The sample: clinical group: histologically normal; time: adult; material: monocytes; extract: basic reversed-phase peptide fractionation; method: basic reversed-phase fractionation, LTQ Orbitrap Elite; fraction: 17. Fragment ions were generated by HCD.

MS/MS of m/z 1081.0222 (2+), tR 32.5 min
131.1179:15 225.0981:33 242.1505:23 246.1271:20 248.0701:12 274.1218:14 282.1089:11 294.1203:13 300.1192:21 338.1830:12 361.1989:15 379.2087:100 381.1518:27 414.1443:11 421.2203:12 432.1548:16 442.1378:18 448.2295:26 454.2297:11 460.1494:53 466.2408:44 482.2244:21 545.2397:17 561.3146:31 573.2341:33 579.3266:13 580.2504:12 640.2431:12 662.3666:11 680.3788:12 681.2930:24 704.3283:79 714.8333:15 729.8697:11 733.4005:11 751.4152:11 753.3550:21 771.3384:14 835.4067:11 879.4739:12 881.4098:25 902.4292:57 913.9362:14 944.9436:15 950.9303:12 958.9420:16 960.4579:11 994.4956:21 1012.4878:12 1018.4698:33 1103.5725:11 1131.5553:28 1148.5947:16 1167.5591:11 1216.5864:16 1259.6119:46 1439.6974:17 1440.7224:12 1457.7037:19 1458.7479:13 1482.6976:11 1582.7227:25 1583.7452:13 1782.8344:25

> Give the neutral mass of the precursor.
That works out to 2160.030 Da: (m/z − 1.00728) × 2.

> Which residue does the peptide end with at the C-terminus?
L/I = leucine or isoleucine.

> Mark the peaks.
internal HS: 225.10
b2: 242.15
internal C[Carbamidomethyl]I-CO: 246.13
internal SC[Carbamidomethyl]: 248.07
internal C[Carbamidomethyl]I: 274.12
internal PDS-H2O: 282.11
internal PDS: 300.12
internal HSI: 338.18
b3-H2O: 361.20
b3: 379.21
internal QDH: 381.15
b4-H2O: 448.23
internal PDSC[Carbamidomethyl]: 460.15
b4: 466.24
b5-H2O: 561.31
internal PDSC[Carbamidomethyl]I: 573.23
b5: 579.33
b6-H2O: 662.37
b6: 680.38
y6: 704.33
b7-H2O: 733.40
b7: 751.42
b15²⁺: 835.41
b8: 879.47
y8: 902.43
b17²⁺: 958.94
y17²⁺: 960.46
b9: 994.50
y9-H2O: 1012.49
b10: 1131.56
y10: 1167.56
b11: 1259.61
b13-H2O: 1439.70
b13: 1457.70
y14: 1582.72
y16: 1782.83

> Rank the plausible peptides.
IQHSITAQDHQPTPDSC[Carbamidomethyl]II
Est. probability: 99%
Lower-ranked matches: none

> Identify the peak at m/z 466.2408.
The ion observed at m/z 466.2408 is b4. It represents the first 4 residues (IQHS), charge 1+.

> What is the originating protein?
Nuclear transport factor 2 (NUTF2, P61970), residues 64 to 82.

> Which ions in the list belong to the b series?
b2, b3, b4, b5, b6, b7, b8, b9, b10, b11, b13, b15 and b17.

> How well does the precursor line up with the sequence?
We calculate m/z 1081.0208, so the error is +1.3 ppm.